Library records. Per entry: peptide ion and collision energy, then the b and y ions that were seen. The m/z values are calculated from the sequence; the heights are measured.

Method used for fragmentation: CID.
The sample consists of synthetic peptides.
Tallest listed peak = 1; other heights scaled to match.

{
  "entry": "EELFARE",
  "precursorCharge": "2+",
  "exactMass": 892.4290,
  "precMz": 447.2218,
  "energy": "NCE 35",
  "moz": [148.060,259.092,304.162,318.179,372.177,373.695,375.199,519.245,522.267,635.351,746.383],
  "y": [0.040,0.050,0.590,0.160,0.030,0.020,1.000,0.010,0.420,0.130,0.030],
  "ann": ["y1","b2","y2","y5^2+","b3","b6^2+","y3","b4","y4","y5","b6"]
}

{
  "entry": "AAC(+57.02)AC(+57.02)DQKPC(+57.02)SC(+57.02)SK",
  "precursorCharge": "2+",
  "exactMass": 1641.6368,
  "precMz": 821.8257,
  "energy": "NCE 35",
  "moz": [303.112,374.149,394.175,481.208,534.180,635.255,641.238,649.207,670.773,738.291,750.789,777.265,786.307,866.386,905.360,994.444,1109.471,1162.444,1249.476,1269.502,1340.539,1409.506,1496.539],
  "y": [0.060,0.040,0.030,0.080,0.040,0.080,0.040,0.190,0.130,1.000,0.270,0.450,0.080,0.200,0.150,0.310,0.210,0.030,0.050,0.100,0.050,0.030,0.020],
  "ann": ["b3","b4","y3","y4","b5","y10^2+","y5","b6","y11^2+","y6","y12^2+","b7","y13^2+","y7","b8","y8","y9","b10","b11","y10","y11","b12","b13"]
}

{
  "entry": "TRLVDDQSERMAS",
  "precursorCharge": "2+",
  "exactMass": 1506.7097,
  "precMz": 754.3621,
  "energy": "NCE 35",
  "moz": [258.156,371.240,464.229,470.309,585.336,593.271,600.802,666.322,680.303,700.362,701.841,703.838,808.362,828.421,915.453,923.389,1038.416,1044.496,1137.484,1250.568],
  "y": [0.030,0.020,0.130,0.070,1.000,0.030,0.220,0.100,0.060,0.990,0.490,0.040,0.700,0.060,0.030,0.880,0.120,0.140,0.070,0.130],
  "ann": ["b2","b3","y4","b4","b5","y5","b10^2+","b11^2+","y6","b6","b12^2+","y12^2+","y7","b7","b8","y8","y9","b9","y10","y11"]
}

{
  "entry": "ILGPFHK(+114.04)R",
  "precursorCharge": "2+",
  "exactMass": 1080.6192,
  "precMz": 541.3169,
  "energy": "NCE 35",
  "moz": [175.119,227.175,351.196,381.250,399.722,417.257,428.233,484.775,528.318,554.316,665.377,701.384,798.437,855.458,907.515,968.542],
  "y": [0.030,0.130,0.060,0.020,0.190,0.070,1.000,0.270,0.040,0.080,0.030,0.020,0.100,0.450,0.050,0.020],
  "ann": ["y1","b2","y4^2+","b4","y5^2+","y2","y6^2+","y7^2+","b5","y3","b6","y4","y5","y6","b7","y7"]
}

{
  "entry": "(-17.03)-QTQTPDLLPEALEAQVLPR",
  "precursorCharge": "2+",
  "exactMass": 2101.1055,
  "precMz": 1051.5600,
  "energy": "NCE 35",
  "moz": [385.256,442.193,484.324,612.383,654.273,668.385,683.420,767.357,812.462,830.967,880.441,881.491,925.547,945.520,977.494,996.044,996.584,1177.573,1222.679,1290.658,1335.763,1419.700,1448.847,1490.737,1618.796,1660.927,1717.864,1830.948],
  "y": [0.090,0.050,0.040,0.060,0.050,0.020,0.070,0.190,0.090,0.140,0.360,0.150,0.050,0.020,0.010,0.040,0.040,0.030,1.000,0.030,0.210,0.030,0.010,0.040,0.010,0.030,0.160,0.200],
  "ann": ["y3","b4","y4","y5","b6","y12^2+","y6","b7","y7","y15^2+","b8","y16^2+","y8","y17^2+","b9","y18^2+","y9","b11","y11","b12","y12","b13","y13","b14","b15","y15","b16","b17"]
}

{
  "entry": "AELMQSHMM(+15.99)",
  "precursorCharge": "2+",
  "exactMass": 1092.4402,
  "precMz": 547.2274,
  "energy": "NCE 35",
  "moz": [166.053,201.087,297.094,314.171,390.646,434.153,445.212,447.188,464.704,511.709,521.185,573.270,649.243,660.302,780.284,797.361,893.368,928.402],
  "y": [0.070,0.330,0.120,0.380,0.020,0.160,0.180,1.000,0.070,0.080,0.540,0.140,0.620,0.070,0.690,0.150,0.660,0.160],
  "ann": ["y1","b2","y2","b3","y6^2+","y3","b4","y7^2+","b8^2+","y8^2+","y4","b5","y5","b6","y6","b7","y7","b8"]
}

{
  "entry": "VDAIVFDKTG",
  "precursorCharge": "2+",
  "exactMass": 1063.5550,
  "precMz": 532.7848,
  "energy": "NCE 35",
  "moz": [177.087,215.103,284.142,286.140,305.182,333.676,390.219,399.224,420.209,425.737,444.745,483.251,495.269,498.292,567.277,645.361,666.346,760.388,779.430,850.467,888.483,965.494],
  "y": [0.060,0.220,0.030,0.270,0.050,0.010,0.020,0.410,0.170,0.060,0.080,0.120,0.440,0.430,0.690,0.110,1.000,0.050,0.150,0.190,0.230,0.030],
  "ann": ["y2","b2","y5^2+","b3","y3","y6^2+","y7^2+","b4","y4","y8^2+","b8^2+","y9^2+","b9^2+","b5","y5","b6","y6","b7","y7","y8","b8","y9"]
}